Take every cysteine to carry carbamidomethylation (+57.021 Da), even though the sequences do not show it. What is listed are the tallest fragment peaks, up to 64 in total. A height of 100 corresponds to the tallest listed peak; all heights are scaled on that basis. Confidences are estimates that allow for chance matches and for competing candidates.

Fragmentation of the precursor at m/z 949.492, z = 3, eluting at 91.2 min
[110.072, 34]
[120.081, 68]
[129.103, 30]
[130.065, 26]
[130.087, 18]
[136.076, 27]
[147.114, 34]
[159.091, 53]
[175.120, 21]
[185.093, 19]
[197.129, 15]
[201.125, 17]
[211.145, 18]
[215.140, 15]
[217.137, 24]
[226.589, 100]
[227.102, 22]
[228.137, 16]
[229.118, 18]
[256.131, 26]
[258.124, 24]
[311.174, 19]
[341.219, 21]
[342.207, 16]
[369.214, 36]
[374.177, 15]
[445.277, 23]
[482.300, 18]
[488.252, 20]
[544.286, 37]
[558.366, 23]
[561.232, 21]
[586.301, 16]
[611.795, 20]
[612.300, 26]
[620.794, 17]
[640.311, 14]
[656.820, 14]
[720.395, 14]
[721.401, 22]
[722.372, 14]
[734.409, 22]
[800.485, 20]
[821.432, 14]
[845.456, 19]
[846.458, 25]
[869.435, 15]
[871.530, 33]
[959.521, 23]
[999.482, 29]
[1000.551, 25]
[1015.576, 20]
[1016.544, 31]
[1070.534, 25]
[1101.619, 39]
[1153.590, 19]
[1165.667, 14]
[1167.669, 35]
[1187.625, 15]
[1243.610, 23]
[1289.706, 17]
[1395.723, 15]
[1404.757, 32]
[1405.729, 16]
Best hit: SPAILLCDEATSALDSTTEAEILNALK
ID confidence: 0.99
PTMs: only the fixed ones
Chemical formula: C121H204N30O46S
Calculated mass: 2845.4267 Da
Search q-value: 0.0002
Neutral mass: 2845.454 Da
Order taken from the database: S1-P2, L6-E9, T11-D15, S16-T17, T18-E19, E21-I22, N24-L26
Marked peaks:
  147.114 y1
  445.277 y4
  558.366 y5
  800.485 y7
  871.530 y8
  1101.619 y10
  1289.706 y12
  185.093 b2
  256.131 b3
  369.214 b4
  482.300 b5
  999.482 b9
  1070.534 b10
  129.103 y1-H2O
  130.087 y1-NH3
  228.137 a3
  341.219 a4

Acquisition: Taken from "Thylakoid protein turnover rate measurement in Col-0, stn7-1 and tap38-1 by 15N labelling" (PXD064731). Species: Arabidopsis thaliana. Sample details: strain: Col-0; genotype: wild type; treatment: 15N metabolic labelling. The peptides come from proteins digested with trypsin. Instrument used: Orbitrap Exploris 240. Fragmentation used: HCD.